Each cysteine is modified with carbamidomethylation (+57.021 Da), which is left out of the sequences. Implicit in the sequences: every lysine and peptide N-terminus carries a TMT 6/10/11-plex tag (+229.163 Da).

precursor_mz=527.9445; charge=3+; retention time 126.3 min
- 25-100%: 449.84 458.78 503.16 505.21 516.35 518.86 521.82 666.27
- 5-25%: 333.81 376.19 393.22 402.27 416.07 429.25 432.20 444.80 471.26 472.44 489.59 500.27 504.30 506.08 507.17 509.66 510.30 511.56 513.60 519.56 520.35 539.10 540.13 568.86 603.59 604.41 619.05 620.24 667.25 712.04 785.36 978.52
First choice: CALQTIYGAEAR
ID confidence: 75%
Runners-up: something unlisted (confidence 25%)
Precursor neutral mass: 1580.812 Da
Ion assignments:
503.16	y5
666.27	y6 +Y
333.81	y6^2
505.21	y9^2 +QTI
458.78	b6^2
568.86	b8^2 +YG
429.25	y4-17
785.36	b5-18
449.84	b6-18^2
521.82	p-18^3
504.30	y5+i
667.25	y6+i

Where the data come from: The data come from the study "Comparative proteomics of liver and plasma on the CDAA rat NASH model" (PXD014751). Taxonomy: Rattus norvegicus. Sample details: strain: Han Wistar (RjHan:WI); time: 12 weeks on diet; diet: CDAA and CSAA animals mixed in one TMT plex. Proteins were subjected to digestion with trypsin. Mass spectrometer: Orbitrap Fusion Lumos. Fragmentation method: CID. The fragment scans are low resolution (about ±0.5 m/z).